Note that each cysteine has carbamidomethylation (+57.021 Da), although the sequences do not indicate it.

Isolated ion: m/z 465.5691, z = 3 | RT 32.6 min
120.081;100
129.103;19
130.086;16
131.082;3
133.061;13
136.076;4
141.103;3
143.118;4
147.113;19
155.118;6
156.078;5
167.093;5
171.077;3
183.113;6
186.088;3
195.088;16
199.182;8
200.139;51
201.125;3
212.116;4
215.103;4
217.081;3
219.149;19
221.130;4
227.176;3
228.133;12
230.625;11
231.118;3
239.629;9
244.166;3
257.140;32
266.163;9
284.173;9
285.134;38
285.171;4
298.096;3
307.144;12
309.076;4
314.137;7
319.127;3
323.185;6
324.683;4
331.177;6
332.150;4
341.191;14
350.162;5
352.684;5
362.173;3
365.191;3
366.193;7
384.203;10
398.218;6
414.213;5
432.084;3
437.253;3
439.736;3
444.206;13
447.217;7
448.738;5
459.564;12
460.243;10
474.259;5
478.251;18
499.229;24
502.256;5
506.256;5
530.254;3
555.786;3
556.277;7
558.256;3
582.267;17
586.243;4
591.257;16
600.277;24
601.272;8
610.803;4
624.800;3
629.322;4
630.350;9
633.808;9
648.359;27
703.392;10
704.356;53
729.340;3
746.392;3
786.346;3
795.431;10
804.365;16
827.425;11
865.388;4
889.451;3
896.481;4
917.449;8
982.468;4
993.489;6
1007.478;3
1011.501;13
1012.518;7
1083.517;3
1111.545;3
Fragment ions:
- y1, 147.11
- y2, 284.17
- y3, 341.19
- y4, 478.25
- y4^2+, 239.63
- y6, 648.36
- y6^2+, 324.68
- y7, 795.43
- y7^2+, 398.22
- y8, 896.48
- y8^2+, 448.74
- y9, 1011.50
- y9^2+, 506.26
- y10^2+, 555.79
- y11^2+, 629.32
- b2, 285.13
- b3, 384.20
- b4, 499.23
- b5, 600.28
- b7, 804.37
- b8, 917.45
- b10, 1111.55
- b10^2+, 556.28
- b11^2+, 624.80
- y1-H2O, 129.10
- y1-NH3, 130.09
- y2-H2O, 266.16
- y3-H2O, 323.19
- y4-H2O, 460.24
- y4-NH3^2+, 231.12
- y8-H2O^2+, 439.74
- y9-H2O, 993.49
- b3-H2O, 366.19
- b5-H2O, 582.27
- b6-H2O, 729.34
- b7-H2O, 786.35
- a2, 257.14
- a8, 889.45
- p-H2O^3+, 459.56
- HG-CO internal, 167.09
- HG internal, 195.09
- VD internal, 215.10
- DT internal, 217.08
- FVD internal, 362.17
- GLHG internal, 365.19
- F immonium, 120.08
Candidates, best first:
* HFVDTFGLHGHK | near certain, 99%
Modified residues: none | Molecular formula: C65H91N19O16 | Bonds covered: 11 of 11 | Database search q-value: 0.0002 | Order not shown by the fragments: none

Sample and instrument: The study's record names Lathyrus oleraceus and Aspergillus oryzae RIB40. Sample conditions: material: aqueous extract of colonized pea; time: 7 days; medium: whole yellow pea (solid-state fermentation). The protease used was trypsin. Mass spectrometer used: Orbitrap Exploris 480.